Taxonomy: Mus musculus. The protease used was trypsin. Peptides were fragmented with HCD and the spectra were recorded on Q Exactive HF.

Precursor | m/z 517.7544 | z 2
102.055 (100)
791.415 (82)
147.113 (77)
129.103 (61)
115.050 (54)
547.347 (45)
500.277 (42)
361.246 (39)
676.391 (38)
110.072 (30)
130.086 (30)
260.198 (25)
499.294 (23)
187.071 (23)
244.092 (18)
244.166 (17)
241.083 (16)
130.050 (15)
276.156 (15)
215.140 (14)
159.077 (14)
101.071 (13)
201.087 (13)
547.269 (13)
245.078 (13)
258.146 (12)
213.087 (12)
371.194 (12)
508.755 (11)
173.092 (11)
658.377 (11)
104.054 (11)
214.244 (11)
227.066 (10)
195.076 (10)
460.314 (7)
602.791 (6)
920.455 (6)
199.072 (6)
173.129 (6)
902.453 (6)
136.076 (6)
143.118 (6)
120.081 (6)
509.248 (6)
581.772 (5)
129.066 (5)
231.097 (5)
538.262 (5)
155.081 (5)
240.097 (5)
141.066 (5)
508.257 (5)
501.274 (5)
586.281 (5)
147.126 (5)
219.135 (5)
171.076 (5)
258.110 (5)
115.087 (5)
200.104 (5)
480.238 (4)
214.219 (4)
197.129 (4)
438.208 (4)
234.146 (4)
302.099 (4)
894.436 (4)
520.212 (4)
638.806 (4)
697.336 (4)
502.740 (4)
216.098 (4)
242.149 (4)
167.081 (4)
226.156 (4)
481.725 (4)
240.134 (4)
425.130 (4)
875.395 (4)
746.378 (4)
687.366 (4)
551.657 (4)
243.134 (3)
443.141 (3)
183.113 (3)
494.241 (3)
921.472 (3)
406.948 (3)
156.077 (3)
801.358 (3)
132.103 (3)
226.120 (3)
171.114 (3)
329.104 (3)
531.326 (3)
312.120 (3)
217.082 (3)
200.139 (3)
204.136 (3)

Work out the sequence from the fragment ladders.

The uncharged mass of the precursor at m/z 517.7544 (2+) is 1033.494 Da.

The y series is read from the C-terminus and starts from water plus a proton (19.018):
y1 147.113: +128.095 = K
y2 260.198: +113.085 = L/I
y3 361.246: +101.048 = T
y4 460.314: +99.068 = V
y5 547.347: +87.033 = S
y6 676.391: +129.044 = E
y7 791.415: +115.024 = D
y8 920.455: +129.040 = E
Subtracting the last y ion from MH+: 114.05 = a gap consistent with N, or G + G

Series: b; read from: N-terminus; start: a proton (1.007):
b 115.050: +114.043 = a gap consistent with N, or G + G
b 244.092: +129.042 = E

The steps fix <gap 114.043>EDESVTLK, where a mass stands for residues that they leave open. I and L are not distinguished.

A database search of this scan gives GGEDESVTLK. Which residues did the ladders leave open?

GG weighs 114.043, for the gap of 114.043.
Peptide mass: 1033.493 Da (calculated).

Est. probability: 0.99
Ion assignments:
| m/z | ion |
|---|---|
| 147.113 | y1 |
| 260.198 | y2 |
| 361.246 | y3 |
| 460.314 | y4 |
| 547.347 | y5 |
| 676.391 | y6 |
| 791.415 | y7 |
| 920.455 | y8 |
| 115.050 | b2 |
| 244.092 | b3 |
| 129.103 | y1-H2O |
| 130.086 | y1-NH3 |
| 658.377 | y6-H2O |
| 902.453 | y8-H2O |
| 480.238 | y9-H2O^2+ |
| 216.098 | a3 |
| 302.099 | int(GED) |
| 102.055 | Imm-E |